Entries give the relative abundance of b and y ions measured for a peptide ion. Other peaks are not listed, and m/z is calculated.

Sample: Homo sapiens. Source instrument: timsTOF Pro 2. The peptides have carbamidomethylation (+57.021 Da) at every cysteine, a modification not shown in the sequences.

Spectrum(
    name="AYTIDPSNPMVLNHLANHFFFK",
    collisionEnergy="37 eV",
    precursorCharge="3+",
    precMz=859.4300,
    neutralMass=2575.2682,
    mass_to_charge=[235.108,336.155,564.266,588.318,839.420,857.948,1007.012,1023.541,1064.525,1121.067,1171.591,1274.643],
    I=[54.2,100.0,54.9,24.6,14.1,54.9,69.7,14.8,66.2,7.0,32.4,14.1],
    ion=["b2+","b3+","b5+","y4+","y6+","y14++","y17++","y8+","y18++","y19++","y20++","y10+"]
)

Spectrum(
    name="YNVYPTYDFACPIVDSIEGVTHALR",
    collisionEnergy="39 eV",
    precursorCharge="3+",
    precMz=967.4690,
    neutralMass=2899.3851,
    mass_to_charge=[278.114,288.203,359.240,377.182,441.743,540.245,597.347,599.315,637.298,696.415,738.346,753.437,753.917,833.933,882.479,1000.499,1082.031,1181.081,1197.622,1262.612,1296.691,1312.147,1506.828],
    I=[60.0,65.0,43.1,77.5,46.2,100.0,40.6,45.6,30.0,24.4,15.6,36.3,35.0,16.2,33.7,26.2,54.4,80.0,36.3,35.6,58.7,39.4,5.6],
    ion=["b2+","y2+","y3+","b3+","y8++","b4+","y5+","y11++","b5+","y6+","b6+","y7+","y14++","y15++","y8+","y18++","y19++","y21++","y11+","y22++","y12+","y23++","y14+"]
)

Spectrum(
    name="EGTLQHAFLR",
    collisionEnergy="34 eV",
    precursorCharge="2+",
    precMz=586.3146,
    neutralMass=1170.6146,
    mass_to_charge=[288.119,288.203,401.203,435.271,506.309,529.262,643.367,666.321,737.358,771.426,884.426,884.510,985.558,1042.579],
    I=[57.4,82.0,14.2,54.6,49.7,37.7,74.9,21.3,39.4,100.0,10.4,25.7,43.2,19.7],
    ion=["b3+","y2+","b4+","y3+","y4+","b5+","y5+","b6+","b7+","y6+","b8+","y7+","y8+","y9+"]
)